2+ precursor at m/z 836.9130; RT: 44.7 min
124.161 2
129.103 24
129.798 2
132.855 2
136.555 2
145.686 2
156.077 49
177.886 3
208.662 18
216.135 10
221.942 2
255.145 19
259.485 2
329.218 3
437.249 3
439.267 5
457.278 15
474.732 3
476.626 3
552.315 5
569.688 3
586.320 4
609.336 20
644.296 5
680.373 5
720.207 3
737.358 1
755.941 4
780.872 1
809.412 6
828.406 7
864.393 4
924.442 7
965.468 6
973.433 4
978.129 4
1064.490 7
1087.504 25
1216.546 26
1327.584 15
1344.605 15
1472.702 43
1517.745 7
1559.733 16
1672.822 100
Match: ISKQEYDEAGPSIVH
How sure: confident
Runners-up: nothing close
Modifications: none; Calculated monoisotopic mass: 1671.8104 Da; Intensity explained: 81%; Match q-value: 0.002; Observed mass: 1671.811 Da; Order not shown by the fragments: P11-I13
Ion assignments: 156.077 (y1); 216.135 (int SK); 255.145 (y2); 329.218 (b3); 437.249 (y4-18); 439.267 (b4-18); 457.278 (b4); 552.315 (y5); 586.320 (b5); 609.336 (y6); 644.296 (b12-18(2+)); 680.373 (y7); 809.412 (y8); 828.406 (precursor-17(2+)); 924.442 (y9); 1064.490 (b9); 1087.504 (y10); 1216.546 (y11); 1327.584 (y12-17); 1344.605 (y12); 1472.702 (y13); 1517.745 (b14); 1559.733 (y14); 1672.822 (precursor)

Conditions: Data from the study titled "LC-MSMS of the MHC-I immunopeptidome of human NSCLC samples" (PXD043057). The sample was obtained from Homo sapiens. The sample: material: lung tumor tissue; clinical group: non-small cell lung carcinoma; extract: MHC class I immunoprecipitation (W6/32), eluted peptides. Prep note: protease digestion skipped. The mass spectrometer used for acquisition was orbitrap.